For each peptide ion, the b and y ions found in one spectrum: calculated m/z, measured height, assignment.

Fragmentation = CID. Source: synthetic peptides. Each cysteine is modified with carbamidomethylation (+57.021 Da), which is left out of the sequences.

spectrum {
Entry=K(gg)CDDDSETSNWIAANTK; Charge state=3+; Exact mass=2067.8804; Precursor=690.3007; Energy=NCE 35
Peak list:
248.160 ... 7 y2
362.203 ... 24 y3
402.224 ... 4 y7^2
403.176 ... 3 b2
418.148 ... 1 b6^2
433.241 ... 41 y4
459.246 ... 5 y8^2
482.669 ... 5 b7^2
502.762 ... 4 y9^2
504.278 ... 88 y5
518.203 ... 2 b3
533.193 ... 14 b8^2
553.285 ... 12 y10^2
576.709 ... 7 b9^2
617.362 ... 100 y6
633.230 ... 5 b4
633.731 ... 29 b10^2
661.323 ... 5 y12^2
718.836 ... 36 y13^2
726.770 ... 65 b11^2
748.257 ... 11 b5
776.350 ... 2 y14^2
783.312 ... 35 b12^2
803.441 ... 29 y7
818.831 ... 25 b13^2
833.863 ... 1 y15^2
835.289 ... 4 b6
854.349 ... 47 b14^2
911.371 ... 14 b15^2
917.484 ... 17 y8
961.895 ... 10 b16^2
964.331 ... 13 b7
1004.516 ... 6 y9
1065.379 ... 6 b8
1105.564 ... 3 y10
1152.411 ... 7 b9
1266.454 ... 4 b10
}

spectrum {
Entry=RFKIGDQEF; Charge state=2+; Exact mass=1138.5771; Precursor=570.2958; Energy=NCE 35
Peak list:
166.086 ... 9 y1
273.182 ... 1 b4^2
295.129 ... 2 y2
304.177 ... 18 b2
359.206 ... 26 b6^2
423.187 ... 23 y3
432.272 ... 37 b3
487.756 ... 99 b8^2
492.245 ... 2 y8^2
538.214 ... 11 y4
545.356 ... 39 b4
595.236 ... 3 y5
602.377 ... 10 b5
708.320 ... 13 y6
717.404 ... 100 b6
836.415 ... 4 y7
845.463 ... 31 b7
974.505 ... 8 b8
983.483 ... 5 y8
}

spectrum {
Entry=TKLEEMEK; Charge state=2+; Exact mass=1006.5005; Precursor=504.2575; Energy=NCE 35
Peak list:
147.113 ... 1 y1
230.150 ... 18 b2
276.155 ... 3 y2
343.234 ... 8 b3
407.196 ... 9 y3
431.205 ... 2 b7^2
453.734 ... 15 y7^2
472.277 ... 14 b4
536.238 ... 10 y4
601.319 ... 6 b5
665.281 ... 28 y5
732.360 ... 4 b6
778.365 ... 100 y6
861.402 ... 12 b7
}

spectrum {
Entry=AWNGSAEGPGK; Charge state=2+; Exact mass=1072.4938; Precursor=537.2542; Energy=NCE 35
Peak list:
204.134 ... 2 y2
258.124 ... 40 b2
301.187 ... 7 y3
323.164 ... 2 y7^2
351.674 ... 7 y8^2
358.208 ... 17 y4
372.167 ... 10 b3
408.696 ... 3 y9^2
429.188 ... 8 b4
487.251 ... 20 y5
501.736 ... 20 y10^2
516.220 ... 18 b5
558.288 ... 13 y6
587.257 ... 8 b6
645.320 ... 10 y7
702.342 ... 43 y8
716.300 ... 8 b7
773.321 ... 3 b8
816.385 ... 100 y9
927.396 ... 3 b10
}

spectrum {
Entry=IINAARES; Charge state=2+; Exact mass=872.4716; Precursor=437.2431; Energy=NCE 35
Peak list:
227.175 ... 32 b2
235.092 ... 1 y2
324.159 ... 4 y6^2
341.218 ... 9 b3
380.701 ... 4 y7^2
384.722 ... 8 b7^2
391.194 ... 4 y3
412.255 ... 8 b4
462.231 ... 15 y4
483.293 ... 2 b5
533.268 ... 12 y5
639.394 ... 3 b6
647.311 ... 100 y6
760.395 ... 3 y7
768.436 ... 3 b7
}

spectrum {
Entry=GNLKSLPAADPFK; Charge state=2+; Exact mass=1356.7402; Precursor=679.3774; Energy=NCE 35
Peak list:
285.156 ... 7 b3
294.181 ... 6 y2
355.713 ... 4 b7^2
373.198 ... 4 y7^2
391.234 ... 76 y3
413.251 ... 4 b4
484.264 ... 1 b10^2
500.283 ... 10 b5
506.261 ... 6 y4
532.790 ... 2 b11^2
537.303 ... 17 y10^2
577.298 ... 5 y5
593.845 ... 13 y11^2
606.325 ... 2 b12^2
613.367 ... 29 b6
648.335 ... 7 y6
650.867 ... 4 y12^2
710.420 ... 1 b7
745.388 ... 97 y7
781.457 ... 3 b8
852.494 ... 6 b9
858.472 ... 29 y8
945.504 ... 100 y9
967.521 ... 75 b10
1073.599 ... 13 y10
1186.683 ... 2 y11
1211.642 ... 5 b12
}

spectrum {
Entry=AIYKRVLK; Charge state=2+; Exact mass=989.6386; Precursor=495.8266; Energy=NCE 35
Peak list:
147.113 ... 11 y1
185.128 ... 17 b2
260.197 ... 6 y2
316.698 ... 6 b5^2
348.192 ... 8 b3
359.265 ... 8 y3
366.232 ... 4 b6^2
403.766 ... 100 y6^2
422.774 ... 19 b7^2
460.308 ... 23 y7^2
476.287 ... 6 b4
515.366 ... 23 y4
632.388 ... 8 b5
643.461 ... 26 y5
731.456 ... 13 b6
806.525 ... 60 y6
844.540 ... 83 b7
}